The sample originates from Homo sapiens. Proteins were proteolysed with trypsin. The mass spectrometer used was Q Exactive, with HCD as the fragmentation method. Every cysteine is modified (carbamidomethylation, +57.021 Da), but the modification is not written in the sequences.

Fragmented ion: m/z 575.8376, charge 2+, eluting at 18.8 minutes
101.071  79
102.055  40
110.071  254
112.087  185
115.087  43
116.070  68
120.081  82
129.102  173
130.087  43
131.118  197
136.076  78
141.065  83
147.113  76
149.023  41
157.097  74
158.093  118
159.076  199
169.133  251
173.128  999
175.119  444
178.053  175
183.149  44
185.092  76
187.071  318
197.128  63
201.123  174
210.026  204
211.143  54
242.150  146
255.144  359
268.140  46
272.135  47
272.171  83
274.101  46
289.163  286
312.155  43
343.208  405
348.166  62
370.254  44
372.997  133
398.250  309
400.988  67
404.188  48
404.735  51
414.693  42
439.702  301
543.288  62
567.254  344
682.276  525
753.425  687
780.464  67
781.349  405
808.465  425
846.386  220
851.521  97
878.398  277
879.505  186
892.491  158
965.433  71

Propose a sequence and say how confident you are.
LQRPLAEAPR - 99%

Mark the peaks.
y7 753.43, y1 175.12, b7 808.47, y3 343.21, y2-NH3 255.14, b3 398.25, b8 879.51, imm(R-NH3) 112.09, y8-NH3 892.49, b2 242.15, y1-NH3 158.09, y2 272.17, imm(Q) 101.07, y5 543.29, b7^2 404.74, a3 370.25, imm(E) 102.06

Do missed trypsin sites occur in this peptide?
No missed cleavages.

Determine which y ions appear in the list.
y1, y2, y3, y5 and y7.